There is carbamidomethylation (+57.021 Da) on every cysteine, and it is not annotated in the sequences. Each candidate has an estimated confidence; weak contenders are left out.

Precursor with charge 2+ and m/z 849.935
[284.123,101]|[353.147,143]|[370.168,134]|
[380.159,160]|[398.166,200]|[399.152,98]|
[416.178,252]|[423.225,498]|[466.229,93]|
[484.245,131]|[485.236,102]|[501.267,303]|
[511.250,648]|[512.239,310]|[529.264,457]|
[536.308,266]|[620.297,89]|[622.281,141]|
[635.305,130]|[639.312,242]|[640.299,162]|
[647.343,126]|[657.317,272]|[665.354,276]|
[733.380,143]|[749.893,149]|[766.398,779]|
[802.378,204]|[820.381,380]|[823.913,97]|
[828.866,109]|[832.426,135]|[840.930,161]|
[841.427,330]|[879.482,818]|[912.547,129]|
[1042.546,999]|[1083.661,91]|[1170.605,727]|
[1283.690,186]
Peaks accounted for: y3 at 423.225, y4 at 536.308, y5 at 665.354, y6 at 766.398, y7 at 879.482, y8 at 1042.546, y9 at 1170.605, y10 at 1283.690, y12^2+ at 749.893, b4 at 416.178, b5 at 529.264, b6 at 657.317, b7 at 820.381, y5-H2O at 647.343, b3-H2O at 284.123, b4-H2O at 398.166, b4-NH3 at 399.152, b5-H2O at 511.250, b5-NH3 at 512.239, b6-H2O at 639.312, b6-NH3 at 640.299, b7-H2O at 802.378, a5 at 501.267, prec-H2O^2+ at 840.930, prec-NH3^2+ at 841.427
Hits:
#1 EATNLQYLTELFEK 0.99
Mods: none
Formula: C77H119N17O26
Monoisotopic mass: 1697.8512 Da
Explained intensity: 83%
Cleavages seen: 9 of 13
Order taken from the database: E1-A2, T3-N4, F12-K14

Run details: Source species: Adineta vaga. Sample details: material: whole animal soluble protein extract. Proteolytic enzyme: trypsin. For these measurements the instrument was timsTOF Pro.